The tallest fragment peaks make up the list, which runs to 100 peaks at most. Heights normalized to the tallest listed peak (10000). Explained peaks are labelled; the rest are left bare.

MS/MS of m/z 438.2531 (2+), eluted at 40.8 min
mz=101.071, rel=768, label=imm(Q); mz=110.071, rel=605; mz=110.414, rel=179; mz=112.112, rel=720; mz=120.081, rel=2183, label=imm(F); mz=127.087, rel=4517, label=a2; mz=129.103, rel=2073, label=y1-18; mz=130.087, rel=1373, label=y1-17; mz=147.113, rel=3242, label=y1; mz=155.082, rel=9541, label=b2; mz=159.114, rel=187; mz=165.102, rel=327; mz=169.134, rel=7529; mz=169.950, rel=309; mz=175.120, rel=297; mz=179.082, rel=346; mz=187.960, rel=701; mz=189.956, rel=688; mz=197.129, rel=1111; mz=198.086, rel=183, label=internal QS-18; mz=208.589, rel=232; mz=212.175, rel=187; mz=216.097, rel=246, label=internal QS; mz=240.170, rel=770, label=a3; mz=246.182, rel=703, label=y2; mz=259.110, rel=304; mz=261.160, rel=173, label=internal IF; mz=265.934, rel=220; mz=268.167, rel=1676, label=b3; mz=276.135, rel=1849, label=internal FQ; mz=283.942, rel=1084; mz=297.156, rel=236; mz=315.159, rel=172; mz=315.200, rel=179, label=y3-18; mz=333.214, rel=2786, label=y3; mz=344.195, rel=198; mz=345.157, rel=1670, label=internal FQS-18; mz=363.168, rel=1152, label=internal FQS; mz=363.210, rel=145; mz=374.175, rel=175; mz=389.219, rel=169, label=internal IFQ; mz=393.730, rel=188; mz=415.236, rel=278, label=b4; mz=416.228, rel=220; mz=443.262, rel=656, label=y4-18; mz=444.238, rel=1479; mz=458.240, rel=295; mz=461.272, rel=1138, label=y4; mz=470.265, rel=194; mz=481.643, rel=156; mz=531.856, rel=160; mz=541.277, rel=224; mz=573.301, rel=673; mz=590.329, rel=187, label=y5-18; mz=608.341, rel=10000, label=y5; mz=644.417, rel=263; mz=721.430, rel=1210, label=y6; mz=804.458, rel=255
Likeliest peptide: (+26.02)-AGIFQSVK
Confidence: fair
Next best: none

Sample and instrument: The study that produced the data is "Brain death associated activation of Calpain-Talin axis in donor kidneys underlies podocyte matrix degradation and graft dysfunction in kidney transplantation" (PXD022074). The sample under study is from Homo sapiens. Recorded for this sample: run type: fraction series; material: kidney cortex biopsy, pooled; fraction: gel slice 23. The protease here was trypsin. Instrument of acquisition: Q Exactive HF.